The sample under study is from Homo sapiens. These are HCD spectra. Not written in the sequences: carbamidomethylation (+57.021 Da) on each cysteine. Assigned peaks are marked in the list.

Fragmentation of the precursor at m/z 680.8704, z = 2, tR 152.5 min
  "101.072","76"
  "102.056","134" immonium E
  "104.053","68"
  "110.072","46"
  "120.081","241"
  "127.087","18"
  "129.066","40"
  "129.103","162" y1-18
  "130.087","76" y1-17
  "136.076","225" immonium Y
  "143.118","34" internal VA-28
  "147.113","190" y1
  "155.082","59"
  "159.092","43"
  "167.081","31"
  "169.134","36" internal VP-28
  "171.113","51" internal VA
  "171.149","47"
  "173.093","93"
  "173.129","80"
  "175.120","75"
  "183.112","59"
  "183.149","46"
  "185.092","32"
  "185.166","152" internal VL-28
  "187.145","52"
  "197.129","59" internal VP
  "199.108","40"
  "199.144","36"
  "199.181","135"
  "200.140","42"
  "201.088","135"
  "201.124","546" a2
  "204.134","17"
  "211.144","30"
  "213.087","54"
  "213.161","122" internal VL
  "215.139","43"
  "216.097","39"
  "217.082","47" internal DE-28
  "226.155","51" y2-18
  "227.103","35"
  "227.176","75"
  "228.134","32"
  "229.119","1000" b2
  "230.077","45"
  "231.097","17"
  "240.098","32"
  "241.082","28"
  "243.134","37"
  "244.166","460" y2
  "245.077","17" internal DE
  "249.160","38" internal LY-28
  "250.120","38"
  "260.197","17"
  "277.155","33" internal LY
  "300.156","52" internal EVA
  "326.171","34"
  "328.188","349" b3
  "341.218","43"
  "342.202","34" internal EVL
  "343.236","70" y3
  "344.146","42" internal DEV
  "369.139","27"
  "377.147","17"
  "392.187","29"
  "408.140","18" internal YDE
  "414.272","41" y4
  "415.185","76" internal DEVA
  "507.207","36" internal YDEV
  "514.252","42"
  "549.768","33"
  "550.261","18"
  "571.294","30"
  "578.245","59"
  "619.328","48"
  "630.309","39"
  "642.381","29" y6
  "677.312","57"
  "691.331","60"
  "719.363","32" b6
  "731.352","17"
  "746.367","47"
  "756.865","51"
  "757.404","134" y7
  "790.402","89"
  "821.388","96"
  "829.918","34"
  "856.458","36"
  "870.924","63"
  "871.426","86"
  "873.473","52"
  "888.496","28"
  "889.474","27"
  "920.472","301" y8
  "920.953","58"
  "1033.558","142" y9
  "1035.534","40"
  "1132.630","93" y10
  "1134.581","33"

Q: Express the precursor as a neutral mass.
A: With 1.00728 as the proton mass, (m/z − 1.00728) × 2 = 1359.726 Da.

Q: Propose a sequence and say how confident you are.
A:
1. VEVLYDEVAVPK, probability 0.99

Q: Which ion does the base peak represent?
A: m/z 229.119 is due to b2, that is, the first 2 residues (VE), charge 1+.

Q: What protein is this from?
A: Filamin-C (FLNC, Q14315), residues 1326 to 1337.

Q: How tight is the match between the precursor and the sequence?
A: theoretical_mz=680.8716; error=-1.7 ppm.

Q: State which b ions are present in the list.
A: b2, b3 and b6.